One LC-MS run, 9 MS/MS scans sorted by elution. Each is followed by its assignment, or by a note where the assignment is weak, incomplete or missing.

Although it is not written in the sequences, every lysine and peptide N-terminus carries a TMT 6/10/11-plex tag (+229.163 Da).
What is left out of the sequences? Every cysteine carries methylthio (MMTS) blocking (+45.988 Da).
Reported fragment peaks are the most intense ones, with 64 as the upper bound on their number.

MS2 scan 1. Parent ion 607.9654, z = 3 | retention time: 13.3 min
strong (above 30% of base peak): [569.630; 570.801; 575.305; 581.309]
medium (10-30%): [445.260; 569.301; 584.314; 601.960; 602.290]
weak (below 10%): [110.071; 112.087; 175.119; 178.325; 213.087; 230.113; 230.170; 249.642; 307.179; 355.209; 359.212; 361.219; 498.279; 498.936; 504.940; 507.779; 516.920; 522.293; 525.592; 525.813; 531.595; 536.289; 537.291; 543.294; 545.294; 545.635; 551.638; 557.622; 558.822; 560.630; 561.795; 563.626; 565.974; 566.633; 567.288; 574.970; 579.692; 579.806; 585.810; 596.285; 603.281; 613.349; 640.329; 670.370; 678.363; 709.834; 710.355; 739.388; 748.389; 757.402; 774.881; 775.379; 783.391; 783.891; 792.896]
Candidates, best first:
#1 GGTPAGSTRGS[Phospho]PTRPN, 99%
Fragment annotation:
m/z 112.09: imm. R-NH3
m/z 213.09: y2-NH3
m/z 230.11: y2
m/z 230.17: whole tag
m/z 355.21: internal PTR
m/z 445.26: b3
m/z 507.78: b9²⁺
m/z 536.29: b10²⁺
m/z 567.29: y5-NH3
m/z 570.80: b11-H3PO4²⁺
m/z 575.31: parent-H3PO4³⁺
m/z 584.31: y5
m/z 601.96: parent-H2O³⁺
m/z 602.29: parent-NH3³⁺
m/z 613.35: b5
m/z 640.33: y13-H3PO4²⁺
m/z 670.37: b6
m/z 709.83: b13-H2O²⁺
m/z 710.36: y7-H3PO4
m/z 739.39: b7-H2O
m/z 757.40: b7

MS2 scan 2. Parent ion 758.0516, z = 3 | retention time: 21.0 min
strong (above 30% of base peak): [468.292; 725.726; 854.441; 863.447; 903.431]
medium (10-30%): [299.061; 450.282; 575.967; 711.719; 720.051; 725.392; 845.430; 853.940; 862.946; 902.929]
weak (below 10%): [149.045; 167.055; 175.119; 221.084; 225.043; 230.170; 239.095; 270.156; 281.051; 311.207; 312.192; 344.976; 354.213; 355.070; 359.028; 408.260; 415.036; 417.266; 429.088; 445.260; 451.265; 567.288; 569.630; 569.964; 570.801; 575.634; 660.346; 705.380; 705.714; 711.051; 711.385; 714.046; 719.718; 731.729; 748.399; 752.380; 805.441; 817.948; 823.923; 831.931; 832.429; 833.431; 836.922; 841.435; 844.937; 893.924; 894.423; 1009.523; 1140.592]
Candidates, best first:
#1 GGTPAGSTRGSPT[Phospho]RPN[Deamidated]PPVR, 60%
Fragment annotation:
m/z 175.12: y1
m/z 230.17: whole tag
m/z 354.21: y3-NH3
m/z 417.27: a3
m/z 445.26: b3
m/z 450.28: y4-H2O
m/z 451.27: y4-NH3
m/z 468.29: y4
m/z 570.80: b11-H2O²⁺
m/z 725.39: parent-H3PO4³⁺
m/z 752.38: parent-NH3³⁺
m/z 853.94: b16-H3PO4²⁺
m/z 854.44: b16-H3PO4²⁺ M+1
m/z 893.92: b16-H2O²⁺
m/z 894.42: b16-NH3²⁺
m/z 902.93: b16²⁺
m/z 903.43: b16²⁺ M+1
m/z 1140.59: b11-H2O

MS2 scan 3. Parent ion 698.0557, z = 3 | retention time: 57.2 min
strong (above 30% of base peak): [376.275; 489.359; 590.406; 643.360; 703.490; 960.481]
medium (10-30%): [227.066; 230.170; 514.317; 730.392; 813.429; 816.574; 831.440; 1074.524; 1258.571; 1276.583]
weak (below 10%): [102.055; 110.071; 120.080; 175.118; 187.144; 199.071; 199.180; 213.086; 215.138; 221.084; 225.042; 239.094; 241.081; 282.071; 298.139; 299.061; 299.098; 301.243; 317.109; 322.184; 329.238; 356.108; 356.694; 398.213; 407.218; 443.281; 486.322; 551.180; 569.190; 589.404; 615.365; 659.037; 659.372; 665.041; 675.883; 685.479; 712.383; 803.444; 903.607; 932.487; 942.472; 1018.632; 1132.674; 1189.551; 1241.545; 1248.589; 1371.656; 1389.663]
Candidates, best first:
#1 VNAESTENN[Deamidated]SLLTIK, 99%
Fragment annotation:
m/z 102.06: imm. E
m/z 187.14: internal LT-CO
m/z 215.14: internal LT
m/z 230.17: whole tag
m/z 299.10: internal NN[Deamidated]S-H2O
m/z 301.24: a1
m/z 317.11: internal NN[Deamidated]S
m/z 329.24: b1
m/z 376.28: y1
m/z 443.28: b2
m/z 486.32: a3
m/z 489.36: y2
m/z 514.32: b3
m/z 590.41: y3
m/z 615.37: a4
m/z 643.36: b4
m/z 685.48: y4-H2O
m/z 703.49: y4
m/z 712.38: b5-H2O
m/z 730.39: b5
m/z 803.44: a6
m/z 813.43: b6-H2O
m/z 816.57: y5
m/z 831.44: b6
m/z 903.61: y6
m/z 932.49: a7
m/z 942.47: b7-H2O
m/z 960.48: b7
m/z 1018.63: y7
m/z 1074.52: b8
m/z 1132.67: y8
m/z 1189.55: b9
m/z 1248.59: a10
m/z 1258.57: b10-H2O
m/z 1276.58: b10
m/z 1371.66: b11-H2O
m/z 1389.66: b11

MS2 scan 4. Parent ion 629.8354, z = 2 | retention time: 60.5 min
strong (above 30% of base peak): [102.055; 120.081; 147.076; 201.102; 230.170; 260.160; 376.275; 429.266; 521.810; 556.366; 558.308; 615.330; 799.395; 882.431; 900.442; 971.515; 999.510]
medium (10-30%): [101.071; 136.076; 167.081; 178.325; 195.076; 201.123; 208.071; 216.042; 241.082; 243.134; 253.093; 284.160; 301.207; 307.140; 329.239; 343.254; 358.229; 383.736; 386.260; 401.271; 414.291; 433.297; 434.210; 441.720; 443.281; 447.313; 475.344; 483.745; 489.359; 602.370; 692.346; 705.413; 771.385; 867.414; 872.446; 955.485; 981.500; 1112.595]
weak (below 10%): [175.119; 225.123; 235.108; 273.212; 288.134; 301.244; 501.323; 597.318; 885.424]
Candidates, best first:
#1 VGGIY[Phospho]TVLQ, 99%
Fragment annotation:
m/z 101.07: imm. Q
m/z 136.08: imm. Y
m/z 147.08: y1
m/z 216.04: imm. Y(ph)
m/z 230.17: whole tag
m/z 243.13: y2-NH3
m/z 260.16: y2
m/z 301.24: a1
m/z 329.24: b1
m/z 386.26: b2
m/z 443.28: b3
m/z 556.37: b4
m/z 799.40: b5
m/z 872.45: a6
m/z 882.43: b6-H2O
m/z 900.44: b6
m/z 971.52: a7
m/z 981.50: b7-H2O
m/z 999.51: b7
m/z 1112.60: b8

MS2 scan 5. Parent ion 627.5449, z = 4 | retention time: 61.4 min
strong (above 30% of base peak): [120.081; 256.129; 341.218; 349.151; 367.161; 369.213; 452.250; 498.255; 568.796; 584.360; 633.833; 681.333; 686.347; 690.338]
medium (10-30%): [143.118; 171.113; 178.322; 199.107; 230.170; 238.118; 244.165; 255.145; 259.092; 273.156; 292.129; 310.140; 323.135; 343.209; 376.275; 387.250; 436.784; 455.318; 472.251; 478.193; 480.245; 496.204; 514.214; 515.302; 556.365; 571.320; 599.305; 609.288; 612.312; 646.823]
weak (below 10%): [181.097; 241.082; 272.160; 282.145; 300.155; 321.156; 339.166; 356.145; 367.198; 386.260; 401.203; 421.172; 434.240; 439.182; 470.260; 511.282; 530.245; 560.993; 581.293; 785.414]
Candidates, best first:
#1 AKDVCDSCSFNVDVEAPR as its M+2 isotope, 80%
#2 AKDVCDSCSFN[Deamidated]VDVEAPR as its M+1 isotope, 15%
Fragment annotation (top candidate):
m/z 120.08: imm. F
m/z 230.17: whole tag
m/z 255.15: y2-NH3
m/z 343.21: y3
m/z 387.25: b3²⁺
m/z 436.78: b4²⁺
m/z 472.25: y4
m/z 511.28: b5²⁺
m/z 568.80: b6²⁺
m/z 571.32: y5
m/z 612.31: b7²⁺
m/z 686.35: y6
m/z 785.41: y7

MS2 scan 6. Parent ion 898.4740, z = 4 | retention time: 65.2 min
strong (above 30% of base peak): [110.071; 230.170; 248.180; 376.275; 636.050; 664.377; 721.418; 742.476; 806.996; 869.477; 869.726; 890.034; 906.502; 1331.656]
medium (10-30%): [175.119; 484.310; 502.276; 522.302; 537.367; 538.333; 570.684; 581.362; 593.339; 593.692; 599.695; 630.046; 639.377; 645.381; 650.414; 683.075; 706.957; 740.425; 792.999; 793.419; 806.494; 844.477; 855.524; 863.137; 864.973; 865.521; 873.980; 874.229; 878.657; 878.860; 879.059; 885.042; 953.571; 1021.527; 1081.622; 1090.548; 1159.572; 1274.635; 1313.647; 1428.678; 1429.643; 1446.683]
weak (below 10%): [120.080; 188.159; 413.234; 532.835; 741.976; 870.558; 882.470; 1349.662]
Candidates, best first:
#1 KEKPELAEPSHLN[Deamidated]GPS[Phospho]SDLEAAFLSR, 90%
Fragment annotation:
m/z 110.07: imm. H
m/z 120.08: imm. F
m/z 175.12: y1
m/z 230.17: whole tag
m/z 522.30: y4
m/z 537.37: b3²⁺
m/z 538.33: b8³⁺
m/z 570.68: b9³⁺
m/z 593.34: y5
m/z 599.70: b10³⁺
m/z 645.38: b11³⁺
m/z 650.41: b5²⁺
m/z 664.38: y6
m/z 683.08: b12³⁺
m/z 706.96: b6²⁺
m/z 721.42: b13³⁺
m/z 740.43: b14³⁺
m/z 742.48: b7²⁺
m/z 793.42: y7
m/z 807.00: b8²⁺
m/z 855.52: b9²⁺
m/z 873.98: parent-H3PO4⁴⁺
m/z 874.23: parent-H3PO4⁴⁺ M+1
m/z 890.03: b10-H2O²⁺
m/z 906.50: y8
m/z 1021.53: y9
m/z 1081.62: b13²⁺
m/z 1090.55: y10-H2O
m/z 1274.64: y12-H3PO4
m/z 1331.66: y13-H3PO4
m/z 1429.64: y13
m/z 1446.68: y14-H3PO4

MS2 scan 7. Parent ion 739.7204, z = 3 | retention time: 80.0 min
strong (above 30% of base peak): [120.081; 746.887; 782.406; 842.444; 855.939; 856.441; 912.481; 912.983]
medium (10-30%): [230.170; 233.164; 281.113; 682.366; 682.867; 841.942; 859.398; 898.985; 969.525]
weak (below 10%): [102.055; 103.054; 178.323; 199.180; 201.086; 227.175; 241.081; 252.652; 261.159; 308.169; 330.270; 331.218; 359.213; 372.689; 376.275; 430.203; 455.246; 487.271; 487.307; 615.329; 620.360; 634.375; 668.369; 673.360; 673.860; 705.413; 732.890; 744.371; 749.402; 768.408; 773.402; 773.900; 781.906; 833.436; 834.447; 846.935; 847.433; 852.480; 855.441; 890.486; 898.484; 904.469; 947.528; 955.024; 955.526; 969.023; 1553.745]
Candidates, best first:
#1 EQQEDFKEAFLLFD, 99%
Fragment annotation:
m/z 102.06: imm. E
m/z 120.08: imm. F
m/z 199.18: internal LL-CO
m/z 201.09: internal EA
m/z 227.18: internal LL
m/z 230.17: whole tag
m/z 233.16: internal FL-CO
m/z 261.16: internal FL
m/z 281.11: y2
m/z 331.22: a1
m/z 359.21: b1
m/z 487.27: b2
m/z 487.31: internal KE
m/z 615.33: b3
m/z 620.36: internal DFK
m/z 634.38: internal FKE
m/z 673.36: b7-H2O²⁺
m/z 673.86: b7-H2O²⁺ M+1
m/z 682.37: b7²⁺
m/z 682.87: b7²⁺ M+1
m/z 705.41: internal FKEA
m/z 744.37: b4
m/z 746.89: b8²⁺
m/z 749.40: internal EDFK
m/z 773.40: b9-H2O²⁺
m/z 773.90: b9-H2O²⁺ M+1
m/z 782.41: b9²⁺
m/z 846.94: b10-H2O²⁺
m/z 847.43: b10-NH3²⁺
m/z 855.94: b10²⁺
m/z 856.44: b10²⁺ M+1
m/z 859.40: b5
m/z 912.48: b11²⁺
m/z 912.98: b11²⁺ M+1
m/z 969.02: b12²⁺

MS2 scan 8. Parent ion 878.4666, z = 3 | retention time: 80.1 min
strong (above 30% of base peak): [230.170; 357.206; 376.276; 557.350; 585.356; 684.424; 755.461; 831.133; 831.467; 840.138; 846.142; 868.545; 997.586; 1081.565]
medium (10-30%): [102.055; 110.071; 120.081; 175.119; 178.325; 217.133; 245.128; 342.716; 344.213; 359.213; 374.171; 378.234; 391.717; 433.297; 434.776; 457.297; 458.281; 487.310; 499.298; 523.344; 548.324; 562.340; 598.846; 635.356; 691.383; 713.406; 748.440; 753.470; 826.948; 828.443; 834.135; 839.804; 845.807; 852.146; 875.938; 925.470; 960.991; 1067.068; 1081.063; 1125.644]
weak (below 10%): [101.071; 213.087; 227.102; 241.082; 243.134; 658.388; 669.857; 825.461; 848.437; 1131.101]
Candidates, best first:
#1 NLQVALEQAQTILTS[Phospho]PEVGRR as its M+1 isotope, 95%
Fragment annotation:
m/z 101.07: imm. Q
m/z 102.06: imm. E
m/z 175.12: y1
m/z 230.17: whole tag
m/z 344.21: b1
m/z 357.21: y6²⁺
m/z 391.72: y7-H3PO4²⁺
m/z 457.30: b2
m/z 487.31: y4
m/z 585.36: b3
m/z 684.42: b4
m/z 713.41: y6
m/z 755.46: b5
m/z 868.55: b6
m/z 997.59: b7
m/z 1125.64: b8

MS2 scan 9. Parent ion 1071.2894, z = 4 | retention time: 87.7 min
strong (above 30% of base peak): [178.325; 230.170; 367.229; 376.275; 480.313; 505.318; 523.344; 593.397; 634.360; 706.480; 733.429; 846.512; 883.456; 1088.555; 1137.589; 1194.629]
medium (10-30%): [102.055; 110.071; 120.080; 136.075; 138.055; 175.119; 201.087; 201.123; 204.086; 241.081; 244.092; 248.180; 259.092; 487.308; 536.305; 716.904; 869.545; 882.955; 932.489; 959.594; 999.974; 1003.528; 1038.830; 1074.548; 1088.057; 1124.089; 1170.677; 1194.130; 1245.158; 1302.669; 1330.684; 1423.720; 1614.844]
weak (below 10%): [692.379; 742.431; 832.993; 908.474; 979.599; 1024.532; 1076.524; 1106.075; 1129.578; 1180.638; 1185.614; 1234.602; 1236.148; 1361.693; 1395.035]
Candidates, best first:
#1 HILIYSDVAQEDGGRYQVITN[Deamidated]GGQCEAELIVEEK, 70%
#2 HILIYSDVAQEDGGRYQVITNGGQCEAELIVEEK as its M+1 isotope, 15%
Fragment annotation (top candidate):
m/z 102.06: imm. E
m/z 110.07: imm. H
m/z 136.08: imm. Y
m/z 201.09: internal EA
m/z 230.17: whole tag
m/z 241.08: internal EE-H2O
m/z 259.09: internal EE
m/z 367.23: b1
m/z 376.28: y1
m/z 480.31: b2
m/z 487.31: y2-H2O
m/z 505.32: y2
m/z 536.31: b7²⁺
m/z 593.40: b3
m/z 634.36: y3
m/z 706.48: b4
m/z 733.43: y4
m/z 846.51: y5
m/z 869.55: b5
m/z 959.59: y6
m/z 1088.06: b17²⁺
m/z 1088.56: b17²⁺ M+1
m/z 1137.59: b18²⁺
m/z 1170.68: b8
m/z 1185.61: b19-NH3²⁺
m/z 1194.13: b19²⁺
m/z 1194.63: b19²⁺ M+1
m/z 1236.15: b20-NH3²⁺
m/z 1330.68: b22²⁺

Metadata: The sample was taken from Mus musculus. Experimental condition: strain: C57BL/6J; material: quadriceps muscle; extract: TiO2 phosphopeptide enrichment (acetyl-lysine flow-through); sex: female; mixed groups: young, aged, aged + Corylin, pooled reference. The protease here was trypsin. The experiment used Orbitrap Fusion Lumos as its mass spectrometer.